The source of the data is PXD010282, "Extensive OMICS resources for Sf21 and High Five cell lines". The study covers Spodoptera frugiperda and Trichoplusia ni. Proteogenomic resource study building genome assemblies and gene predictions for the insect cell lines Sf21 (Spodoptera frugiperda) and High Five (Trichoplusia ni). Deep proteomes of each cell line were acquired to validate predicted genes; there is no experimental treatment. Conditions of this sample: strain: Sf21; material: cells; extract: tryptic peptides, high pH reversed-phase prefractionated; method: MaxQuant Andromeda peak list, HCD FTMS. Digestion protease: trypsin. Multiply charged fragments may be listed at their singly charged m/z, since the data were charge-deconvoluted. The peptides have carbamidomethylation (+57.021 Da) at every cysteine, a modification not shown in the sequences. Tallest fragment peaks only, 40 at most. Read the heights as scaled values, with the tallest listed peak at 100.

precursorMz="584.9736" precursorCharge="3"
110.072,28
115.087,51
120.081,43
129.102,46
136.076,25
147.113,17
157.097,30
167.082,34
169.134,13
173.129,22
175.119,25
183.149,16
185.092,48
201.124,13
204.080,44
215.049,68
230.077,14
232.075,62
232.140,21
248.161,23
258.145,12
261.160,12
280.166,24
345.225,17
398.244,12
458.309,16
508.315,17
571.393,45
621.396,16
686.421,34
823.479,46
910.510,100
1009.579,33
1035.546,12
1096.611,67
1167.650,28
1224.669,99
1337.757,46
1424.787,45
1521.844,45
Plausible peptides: {"ACPSLGASVSHDLLLGR": 0.99}
PTMs: only the fixed ones | Formula: C74H125N23O24S | Calculated monoisotopic mass: 1751.8989 Da | Precursor mass error: +0.1 ppm | Share of listed intensity explained: 70% | Backbone bonds with an ion: 15 of 16 | Order not fixed by the main ion series: A1-C2
Peak annotations:
ion	m/z
y1	175.119
y2	232.140
y3	345.225
y4	458.309
y5	571.393
y6	686.421
y7	823.479
y8	910.510
y9	1009.579
y10	1096.611
y11	1167.650
y12	1224.669
y13	1337.757
y14	1424.787
y15	1521.844
b2	232.075
a2	204.080
internal PS-28	157.097
internal PS-18	167.082
internal SL-28	173.129
internal PS	185.092
internal SL	201.124
internal SLG	258.145
H immonium	110.072